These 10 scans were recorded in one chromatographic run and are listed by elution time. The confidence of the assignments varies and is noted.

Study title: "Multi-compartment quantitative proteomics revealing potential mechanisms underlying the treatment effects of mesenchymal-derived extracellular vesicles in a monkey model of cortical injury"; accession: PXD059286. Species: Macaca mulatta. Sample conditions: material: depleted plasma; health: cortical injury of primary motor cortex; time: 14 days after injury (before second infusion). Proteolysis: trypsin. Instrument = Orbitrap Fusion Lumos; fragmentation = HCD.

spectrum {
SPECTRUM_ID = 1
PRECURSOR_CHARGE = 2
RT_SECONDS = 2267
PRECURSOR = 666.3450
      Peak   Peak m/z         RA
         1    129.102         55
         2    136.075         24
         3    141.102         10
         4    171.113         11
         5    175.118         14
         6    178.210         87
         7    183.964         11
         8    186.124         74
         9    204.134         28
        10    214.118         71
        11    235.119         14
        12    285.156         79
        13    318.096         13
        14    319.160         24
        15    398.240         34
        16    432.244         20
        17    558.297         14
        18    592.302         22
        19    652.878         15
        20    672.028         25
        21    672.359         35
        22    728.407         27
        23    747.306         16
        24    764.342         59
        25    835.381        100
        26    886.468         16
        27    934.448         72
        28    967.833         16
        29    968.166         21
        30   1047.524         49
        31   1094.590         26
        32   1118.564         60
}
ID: NVALVAGDTENTK (99%)
Peak annotations:
764.34  y7
835.38  y8
934.45  y9
1047.52  y10
1118.56  y11
214.12  b2
285.16  b3
398.24  b4
129.10  y1-H2O
186.12  a2
171.11  int(VA)

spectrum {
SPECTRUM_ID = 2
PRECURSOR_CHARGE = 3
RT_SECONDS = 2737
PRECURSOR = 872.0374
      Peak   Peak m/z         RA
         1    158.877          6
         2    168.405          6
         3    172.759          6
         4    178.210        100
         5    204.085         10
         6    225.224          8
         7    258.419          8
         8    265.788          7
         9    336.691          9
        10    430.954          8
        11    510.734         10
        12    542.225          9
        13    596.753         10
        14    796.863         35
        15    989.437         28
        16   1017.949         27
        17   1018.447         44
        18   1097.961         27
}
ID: GSFQC[Carbamidomethyl]GPC[Carbamidomethyl]QPGFVGDQESGC[Carbamidomethyl]QRR (90%)
Peak annotations:
510.73  y8^2+
596.75  y10^2+
796.86  y14^2+
989.44  y17^2+
1017.95  y18^2+
1097.96  y19^2+
1018.45  y18^2+ 13C

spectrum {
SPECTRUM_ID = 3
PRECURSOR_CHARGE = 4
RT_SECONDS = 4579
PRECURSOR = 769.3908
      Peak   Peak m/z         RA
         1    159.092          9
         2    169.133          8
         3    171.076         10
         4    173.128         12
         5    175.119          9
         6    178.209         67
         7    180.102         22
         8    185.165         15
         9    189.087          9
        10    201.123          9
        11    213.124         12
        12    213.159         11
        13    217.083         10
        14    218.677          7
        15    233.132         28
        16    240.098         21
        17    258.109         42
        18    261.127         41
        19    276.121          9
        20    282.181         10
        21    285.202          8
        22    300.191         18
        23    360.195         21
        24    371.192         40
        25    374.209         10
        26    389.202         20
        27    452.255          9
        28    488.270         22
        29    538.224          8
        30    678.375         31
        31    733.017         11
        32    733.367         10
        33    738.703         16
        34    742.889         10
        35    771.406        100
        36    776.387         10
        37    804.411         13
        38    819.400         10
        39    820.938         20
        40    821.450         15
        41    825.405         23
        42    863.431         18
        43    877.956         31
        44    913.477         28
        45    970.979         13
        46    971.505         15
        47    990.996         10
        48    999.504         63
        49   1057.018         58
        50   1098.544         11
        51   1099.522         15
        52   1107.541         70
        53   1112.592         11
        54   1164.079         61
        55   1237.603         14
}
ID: STSIVIM[Oxidation]LTDGDANVGESRPEKIQENVR (99%)
Peak annotations:
175.12  y1
1112.59  y9
678.38  y11^2+
742.89  y12^2+
771.41  y13^2+
820.94  y14^2+
877.96  y15^2+
913.48  y16^2+
970.98  y17^2+
999.50  y18^2+
1057.02  y19^2+
1107.54  y20^2+
738.70  y20^3+
1164.08  y21^2+
776.39  y21^3+
1237.60  y22^2+
825.41  y22^3+
189.09  b2
276.12  b3
389.20  b4
488.27  b5
991.00  y18-NH3^2+
1098.54  y20-H2O^2+
171.08  b2-H2O
258.11  b3-H2O
371.19  b4-H2O
173.13  int(SI-CO)
185.17  int(IV-CO)
201.12  int(SI)
213.16  int(IV)
217.08  int(TD)
233.13  int(IM[Oxidation]-CO)
261.13  int(IM[Oxidation])
282.18  int(SIV-H2O)
300.19  int(SIV)
360.20  int(VIM[Oxidation])
374.21  int(IM[Oxidation]L)

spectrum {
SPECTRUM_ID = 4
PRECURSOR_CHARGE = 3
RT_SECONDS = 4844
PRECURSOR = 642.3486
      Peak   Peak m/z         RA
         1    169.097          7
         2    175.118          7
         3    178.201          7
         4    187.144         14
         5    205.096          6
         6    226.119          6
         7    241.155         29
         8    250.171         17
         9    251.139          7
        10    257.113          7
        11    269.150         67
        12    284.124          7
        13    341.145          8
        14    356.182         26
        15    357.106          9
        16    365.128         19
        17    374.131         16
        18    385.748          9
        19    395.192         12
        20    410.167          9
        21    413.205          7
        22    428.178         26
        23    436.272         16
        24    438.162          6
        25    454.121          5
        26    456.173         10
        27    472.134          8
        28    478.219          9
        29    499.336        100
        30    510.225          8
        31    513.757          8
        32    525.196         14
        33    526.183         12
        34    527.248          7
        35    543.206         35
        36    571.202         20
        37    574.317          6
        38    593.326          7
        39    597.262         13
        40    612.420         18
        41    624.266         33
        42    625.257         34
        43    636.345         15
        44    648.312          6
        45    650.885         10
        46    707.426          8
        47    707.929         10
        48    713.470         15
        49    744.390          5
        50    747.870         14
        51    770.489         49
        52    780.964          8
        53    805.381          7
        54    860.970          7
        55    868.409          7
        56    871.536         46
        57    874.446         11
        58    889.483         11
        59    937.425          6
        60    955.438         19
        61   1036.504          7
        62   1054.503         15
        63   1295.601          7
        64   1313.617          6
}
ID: FGC[Carbamidomethyl]FLKDSVTGTLPKVR (99%)
Peak annotations:
175.12  y1
499.34  y4
250.17  y4^2+
612.42  y5
713.47  y6
770.49  y7
385.75  y7^2+
871.54  y8
436.27  y8^2+
650.89  y12^2+
707.43  y13^2+
780.96  y14^2+
860.97  y15^2+
574.32  y15^3+
889.48  y16^2+
593.33  y16^3+
205.10  b2
365.13  b3
868.41  b7
955.44  b8
478.22  b8^2+
1054.50  b9
1313.62  b12
937.43  b8-H2O
1036.50  b9-H2O
1295.60  b12-H2O
648.31  b12-H2O^2+
636.35  precursor-H2O^3+
707.93  y13^2+ 13C

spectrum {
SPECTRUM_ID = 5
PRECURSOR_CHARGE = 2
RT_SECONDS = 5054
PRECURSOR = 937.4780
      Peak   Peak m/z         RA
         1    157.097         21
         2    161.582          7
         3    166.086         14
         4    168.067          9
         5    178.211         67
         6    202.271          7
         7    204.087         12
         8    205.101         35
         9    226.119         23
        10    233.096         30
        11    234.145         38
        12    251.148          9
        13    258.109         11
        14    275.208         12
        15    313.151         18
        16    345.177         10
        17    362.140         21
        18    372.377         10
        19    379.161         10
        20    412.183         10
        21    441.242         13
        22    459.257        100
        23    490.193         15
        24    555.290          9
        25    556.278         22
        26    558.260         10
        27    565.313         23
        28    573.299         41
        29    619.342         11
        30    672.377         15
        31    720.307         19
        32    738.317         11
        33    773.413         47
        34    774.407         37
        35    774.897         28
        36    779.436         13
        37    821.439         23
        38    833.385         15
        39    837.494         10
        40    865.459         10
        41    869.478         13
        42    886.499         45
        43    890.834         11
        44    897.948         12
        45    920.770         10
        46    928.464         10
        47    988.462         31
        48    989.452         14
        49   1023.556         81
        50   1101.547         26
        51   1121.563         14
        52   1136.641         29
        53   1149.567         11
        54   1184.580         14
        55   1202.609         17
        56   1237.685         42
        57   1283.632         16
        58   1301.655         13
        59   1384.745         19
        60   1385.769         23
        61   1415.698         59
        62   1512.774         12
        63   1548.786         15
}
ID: TMEQFTIHLTVNPQSK (99%)
Peak annotations:
234.15  y2
459.26  y4
573.30  y5
672.38  y6
773.41  y7
886.50  y8
1023.56  y9
1136.64  y10
1237.69  y11
619.34  y11^2+
1384.75  y12
821.44  y14^2+
233.10  b2
362.14  b3
490.19  b4
738.32  b6
988.46  b8
1101.55  b9
1202.61  b10
1301.66  b11
1415.70  b12
1512.77  b13
345.18  y3-NH3
441.24  y4-H2O
555.29  y5-H2O
556.28  y5-NH3
869.48  y8-NH3
720.31  b6-H2O
833.39  b7-H2O
1184.58  b10-H2O
1283.63  b11-H2O
205.10  a2
928.46  precursor-H2O^2+
226.12  int(PQ)
251.15  int(IH)
258.11  int(EQ)
313.15  int(PQS)

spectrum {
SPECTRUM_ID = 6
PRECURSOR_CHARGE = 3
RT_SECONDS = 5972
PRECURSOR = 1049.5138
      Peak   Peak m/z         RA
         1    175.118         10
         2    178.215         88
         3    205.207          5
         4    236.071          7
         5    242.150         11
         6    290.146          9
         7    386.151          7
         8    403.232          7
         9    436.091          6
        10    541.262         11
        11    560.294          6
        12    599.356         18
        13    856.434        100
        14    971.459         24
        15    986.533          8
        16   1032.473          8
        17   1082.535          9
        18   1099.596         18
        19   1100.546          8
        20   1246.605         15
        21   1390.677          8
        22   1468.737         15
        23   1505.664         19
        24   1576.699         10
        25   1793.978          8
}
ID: LQETSKWLLSQQQADGSFQDPC[Carbamidomethyl]PVLDR (90%)
Peak annotations:
175.12  y1
290.15  y2
403.23  y3
599.36  y5
856.43  y7
971.46  y8
1246.61  y10
1505.66  y13
1576.70  y14
242.15  b2
986.53  b8
1099.60  b9
541.26  b5-H2O

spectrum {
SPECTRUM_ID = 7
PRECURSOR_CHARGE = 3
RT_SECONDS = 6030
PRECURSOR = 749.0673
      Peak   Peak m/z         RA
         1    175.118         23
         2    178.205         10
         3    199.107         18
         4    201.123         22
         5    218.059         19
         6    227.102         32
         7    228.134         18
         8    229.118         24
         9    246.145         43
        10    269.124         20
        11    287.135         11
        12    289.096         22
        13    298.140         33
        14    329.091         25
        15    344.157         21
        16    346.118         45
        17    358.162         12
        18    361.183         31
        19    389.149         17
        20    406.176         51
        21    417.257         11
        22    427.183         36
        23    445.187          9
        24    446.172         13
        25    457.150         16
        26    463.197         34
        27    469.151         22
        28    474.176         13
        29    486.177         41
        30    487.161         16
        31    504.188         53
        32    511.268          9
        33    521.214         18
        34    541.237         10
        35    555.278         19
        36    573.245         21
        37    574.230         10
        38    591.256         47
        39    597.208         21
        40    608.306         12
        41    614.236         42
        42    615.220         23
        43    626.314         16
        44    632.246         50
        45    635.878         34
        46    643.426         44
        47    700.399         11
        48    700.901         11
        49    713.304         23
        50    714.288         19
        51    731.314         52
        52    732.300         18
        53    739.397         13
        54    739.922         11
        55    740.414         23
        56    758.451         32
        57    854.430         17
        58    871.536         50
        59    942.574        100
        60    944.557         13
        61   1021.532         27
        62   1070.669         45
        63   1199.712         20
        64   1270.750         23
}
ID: DLEIEKVLFHPDYNISGKK (60%)
Peak annotations:
1021.53  y9
511.27  y9^2+
229.12  b2
358.16  b3
201.12  a2

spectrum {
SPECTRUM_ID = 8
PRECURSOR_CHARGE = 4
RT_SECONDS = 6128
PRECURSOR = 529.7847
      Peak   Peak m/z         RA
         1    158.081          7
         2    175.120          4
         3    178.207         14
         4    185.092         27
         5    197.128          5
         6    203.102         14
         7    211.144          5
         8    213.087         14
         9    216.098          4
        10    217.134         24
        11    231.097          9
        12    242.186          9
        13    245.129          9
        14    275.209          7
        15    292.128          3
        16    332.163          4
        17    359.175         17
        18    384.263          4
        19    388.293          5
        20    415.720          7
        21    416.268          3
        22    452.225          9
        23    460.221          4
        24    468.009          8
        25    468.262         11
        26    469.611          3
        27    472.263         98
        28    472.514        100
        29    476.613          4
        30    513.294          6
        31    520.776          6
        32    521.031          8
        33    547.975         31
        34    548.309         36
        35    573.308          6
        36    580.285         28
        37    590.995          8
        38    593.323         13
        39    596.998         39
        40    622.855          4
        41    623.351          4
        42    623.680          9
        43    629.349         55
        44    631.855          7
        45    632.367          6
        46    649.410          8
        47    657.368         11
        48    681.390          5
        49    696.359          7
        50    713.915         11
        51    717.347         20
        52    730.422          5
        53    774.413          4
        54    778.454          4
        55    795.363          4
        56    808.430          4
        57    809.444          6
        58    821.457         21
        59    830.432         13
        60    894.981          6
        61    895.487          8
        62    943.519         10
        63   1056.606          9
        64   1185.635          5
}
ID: ETPFSQIKEIIIHQNYR (99%)
Peak annotations:
175.12  y1
452.23  y3
580.29  y4
717.35  y5
359.18  y5^2+
830.43  y6
415.72  y6^2+
943.52  y7
472.26  y7^2+
1056.61  y8
1185.64  y9
593.32  y9^2+
657.37  y10^2+
713.92  y11^2+
821.46  y13^2+
547.98  y13^3+
894.98  y14^2+
597.00  y14^3+
629.35  y15^3+
231.10  b2
213.09  b2-H2O
203.10  a2
216.10  int(SQ)
217.13  int(PF-CO)
242.19  int(IK)
245.13  int(PF)
332.16  int(PFS)
460.22  int(PFSQ)
573.31  int(PFSQI)
548.31  y13^3+ 13C
895.49  y14^2+ 13C

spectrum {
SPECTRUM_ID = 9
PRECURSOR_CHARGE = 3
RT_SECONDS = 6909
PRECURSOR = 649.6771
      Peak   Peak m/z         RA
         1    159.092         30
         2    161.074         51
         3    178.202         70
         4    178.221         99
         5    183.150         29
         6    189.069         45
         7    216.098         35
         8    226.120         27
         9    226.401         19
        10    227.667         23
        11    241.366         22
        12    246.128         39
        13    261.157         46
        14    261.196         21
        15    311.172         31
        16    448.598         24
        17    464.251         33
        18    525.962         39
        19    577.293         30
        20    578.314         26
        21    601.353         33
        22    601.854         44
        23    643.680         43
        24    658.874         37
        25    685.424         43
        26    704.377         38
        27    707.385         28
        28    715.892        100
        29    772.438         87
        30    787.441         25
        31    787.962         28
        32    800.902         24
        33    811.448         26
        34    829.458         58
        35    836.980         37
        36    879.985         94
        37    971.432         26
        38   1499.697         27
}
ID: GMTNINDGLLRGISMLNK (90%)
Peak annotations:
261.16  y2
601.35  y11^2+
658.87  y12^2+
715.89  y13^2+
772.44  y14^2+
829.46  y15^2+
879.99  y16^2+
189.07  b2
707.39  y13-NH3^2+
161.07  a2
643.68  precursor-H2O^3+
216.10  int(TN)
601.85  y11^2+ 13C

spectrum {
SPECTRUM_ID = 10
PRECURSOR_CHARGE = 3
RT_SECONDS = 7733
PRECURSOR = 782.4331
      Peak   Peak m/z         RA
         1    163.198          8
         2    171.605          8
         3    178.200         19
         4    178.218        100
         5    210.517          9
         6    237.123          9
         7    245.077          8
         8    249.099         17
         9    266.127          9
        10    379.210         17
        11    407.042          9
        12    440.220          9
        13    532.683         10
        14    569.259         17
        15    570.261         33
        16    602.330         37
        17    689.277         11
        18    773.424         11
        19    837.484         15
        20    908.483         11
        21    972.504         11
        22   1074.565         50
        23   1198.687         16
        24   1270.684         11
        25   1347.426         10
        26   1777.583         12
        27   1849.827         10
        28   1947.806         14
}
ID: QHLPLIKMNPVPDLFPPNFK (90%)
Peak annotations:
602.33  y5
1074.57  y9
1270.68  y11
266.13  b2
379.21  b3
249.10  b2-NH3